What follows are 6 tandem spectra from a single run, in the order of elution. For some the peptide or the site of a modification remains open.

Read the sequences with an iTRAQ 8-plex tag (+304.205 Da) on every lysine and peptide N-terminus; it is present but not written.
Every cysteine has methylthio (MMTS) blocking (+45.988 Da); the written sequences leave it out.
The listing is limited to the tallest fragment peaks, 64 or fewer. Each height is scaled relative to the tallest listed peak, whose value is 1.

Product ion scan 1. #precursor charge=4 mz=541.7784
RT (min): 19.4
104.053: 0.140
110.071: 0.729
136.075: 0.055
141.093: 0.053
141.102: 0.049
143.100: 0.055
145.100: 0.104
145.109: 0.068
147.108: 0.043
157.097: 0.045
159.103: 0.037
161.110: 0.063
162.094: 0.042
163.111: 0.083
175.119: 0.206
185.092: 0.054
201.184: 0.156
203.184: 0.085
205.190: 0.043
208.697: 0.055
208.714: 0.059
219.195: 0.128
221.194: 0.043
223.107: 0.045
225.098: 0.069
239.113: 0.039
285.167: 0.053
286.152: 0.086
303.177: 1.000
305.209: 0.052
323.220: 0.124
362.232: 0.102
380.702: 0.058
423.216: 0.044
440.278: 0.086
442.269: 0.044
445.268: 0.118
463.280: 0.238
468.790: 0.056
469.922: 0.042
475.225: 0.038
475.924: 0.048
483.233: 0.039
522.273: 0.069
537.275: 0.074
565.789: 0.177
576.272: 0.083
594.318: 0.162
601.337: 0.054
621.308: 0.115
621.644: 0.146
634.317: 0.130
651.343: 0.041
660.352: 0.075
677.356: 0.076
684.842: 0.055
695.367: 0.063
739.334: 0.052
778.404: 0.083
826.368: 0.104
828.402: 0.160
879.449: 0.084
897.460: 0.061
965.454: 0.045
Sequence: no peptide assigned

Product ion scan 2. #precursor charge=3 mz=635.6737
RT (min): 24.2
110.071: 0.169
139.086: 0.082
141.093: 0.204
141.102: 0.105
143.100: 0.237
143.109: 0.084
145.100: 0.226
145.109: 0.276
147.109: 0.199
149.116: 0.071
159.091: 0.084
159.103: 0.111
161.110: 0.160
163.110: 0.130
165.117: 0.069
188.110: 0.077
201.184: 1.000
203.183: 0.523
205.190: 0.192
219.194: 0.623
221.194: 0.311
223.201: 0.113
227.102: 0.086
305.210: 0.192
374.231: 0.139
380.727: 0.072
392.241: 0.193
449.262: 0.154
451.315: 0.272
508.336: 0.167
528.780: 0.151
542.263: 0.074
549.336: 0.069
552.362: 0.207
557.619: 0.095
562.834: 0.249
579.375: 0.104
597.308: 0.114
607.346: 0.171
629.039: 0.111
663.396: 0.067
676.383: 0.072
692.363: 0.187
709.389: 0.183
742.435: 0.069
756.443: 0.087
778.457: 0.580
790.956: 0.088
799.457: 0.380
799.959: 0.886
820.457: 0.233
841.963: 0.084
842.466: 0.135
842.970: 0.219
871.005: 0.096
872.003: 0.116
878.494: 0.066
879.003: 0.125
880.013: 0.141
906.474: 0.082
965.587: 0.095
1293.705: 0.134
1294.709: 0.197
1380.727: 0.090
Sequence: no peptide assigned

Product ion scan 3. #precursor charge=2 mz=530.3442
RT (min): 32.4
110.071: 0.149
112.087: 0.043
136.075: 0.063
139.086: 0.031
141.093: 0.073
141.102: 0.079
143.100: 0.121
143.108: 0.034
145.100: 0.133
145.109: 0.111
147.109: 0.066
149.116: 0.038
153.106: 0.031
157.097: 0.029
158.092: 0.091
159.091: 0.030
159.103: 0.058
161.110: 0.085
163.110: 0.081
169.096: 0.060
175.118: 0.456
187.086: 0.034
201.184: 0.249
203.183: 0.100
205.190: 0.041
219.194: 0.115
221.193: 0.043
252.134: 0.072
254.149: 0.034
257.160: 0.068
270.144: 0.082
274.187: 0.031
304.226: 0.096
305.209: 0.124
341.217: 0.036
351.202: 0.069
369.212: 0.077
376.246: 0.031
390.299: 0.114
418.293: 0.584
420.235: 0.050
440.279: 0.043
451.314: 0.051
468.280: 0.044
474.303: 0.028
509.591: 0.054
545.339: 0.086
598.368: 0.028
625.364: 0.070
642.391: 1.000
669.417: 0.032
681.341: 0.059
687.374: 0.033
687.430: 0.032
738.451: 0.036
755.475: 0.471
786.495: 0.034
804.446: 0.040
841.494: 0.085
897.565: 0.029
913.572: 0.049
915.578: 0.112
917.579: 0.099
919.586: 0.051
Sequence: LPATVVR
P(correct): 45%
Other contenders: IPATVVR 45%
Ion assignments for the first candidate:
112.087	R-NH3 immonium
141.102	int PA-CO
158.092	y1-NH3
169.096	int PA
175.118	y1
252.134	int PAT-H2O
257.160	y2-NH3
270.144	int PAT
274.187	y2
305.209	whole tag
369.212	int PATV
390.299	a1
418.293	b1
468.280	int PATVV
474.303	y4
545.339	y5
625.364	y6-NH3
642.391	y6
669.417	b4-H2O
687.430	b4
786.495	b5

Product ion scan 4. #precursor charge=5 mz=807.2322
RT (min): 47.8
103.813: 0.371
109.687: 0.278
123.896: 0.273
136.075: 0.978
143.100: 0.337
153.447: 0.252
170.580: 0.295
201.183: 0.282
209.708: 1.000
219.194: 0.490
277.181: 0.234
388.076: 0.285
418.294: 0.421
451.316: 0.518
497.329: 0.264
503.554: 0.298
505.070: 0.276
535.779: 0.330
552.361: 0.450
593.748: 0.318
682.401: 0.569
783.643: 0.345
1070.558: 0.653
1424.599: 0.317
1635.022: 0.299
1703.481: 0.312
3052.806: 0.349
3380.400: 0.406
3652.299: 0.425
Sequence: no peptide assigned

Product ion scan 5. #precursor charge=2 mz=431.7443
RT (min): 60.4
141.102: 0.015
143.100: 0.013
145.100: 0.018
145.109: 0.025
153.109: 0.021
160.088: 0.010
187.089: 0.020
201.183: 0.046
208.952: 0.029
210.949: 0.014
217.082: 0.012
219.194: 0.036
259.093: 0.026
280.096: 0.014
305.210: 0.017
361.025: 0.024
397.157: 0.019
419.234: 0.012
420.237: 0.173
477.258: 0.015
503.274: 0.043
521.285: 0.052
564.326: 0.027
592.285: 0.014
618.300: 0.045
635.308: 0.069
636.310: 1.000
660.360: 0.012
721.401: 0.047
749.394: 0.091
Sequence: no reliable match

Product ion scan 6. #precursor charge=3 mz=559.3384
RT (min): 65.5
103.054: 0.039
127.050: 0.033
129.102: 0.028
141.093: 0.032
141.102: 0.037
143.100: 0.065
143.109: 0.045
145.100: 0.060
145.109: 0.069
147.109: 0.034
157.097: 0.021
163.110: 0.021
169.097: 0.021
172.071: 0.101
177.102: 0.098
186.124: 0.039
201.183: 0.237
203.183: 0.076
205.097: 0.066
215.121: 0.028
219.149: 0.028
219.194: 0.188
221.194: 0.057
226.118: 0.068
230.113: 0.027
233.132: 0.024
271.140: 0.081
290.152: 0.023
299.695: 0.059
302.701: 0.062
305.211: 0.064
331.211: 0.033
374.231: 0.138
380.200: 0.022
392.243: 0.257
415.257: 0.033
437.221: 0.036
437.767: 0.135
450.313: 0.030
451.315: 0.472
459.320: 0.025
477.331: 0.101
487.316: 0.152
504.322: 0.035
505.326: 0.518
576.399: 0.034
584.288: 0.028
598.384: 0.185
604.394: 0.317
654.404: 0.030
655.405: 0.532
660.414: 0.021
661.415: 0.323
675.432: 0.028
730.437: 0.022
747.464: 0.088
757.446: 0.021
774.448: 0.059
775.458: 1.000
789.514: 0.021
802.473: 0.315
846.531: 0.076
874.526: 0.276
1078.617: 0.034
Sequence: unassigned

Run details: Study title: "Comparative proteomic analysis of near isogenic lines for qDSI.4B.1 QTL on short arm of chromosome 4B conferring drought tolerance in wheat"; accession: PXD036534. The analysed material came from Triticum aestivum. Flag leaf protein extracted in SDS buffer, chloroform/methanol precipitated, trypsin digested, reduced/alkylated (TCEP/MMTS), iTRAQ 8-plex labelled and pooled; high-pH C18 fractionation into 12 fractions; nanoLC C18 on Q Exactive HF, data-dependent MS/MS. Sample conditions: strain: near-isogenic line pair qDSI.4B.1-8; material: flag leaf; time: 7 days after anthesis; fraction: 8. Enzyme: trypsin. Spectra from Q Exactive HF.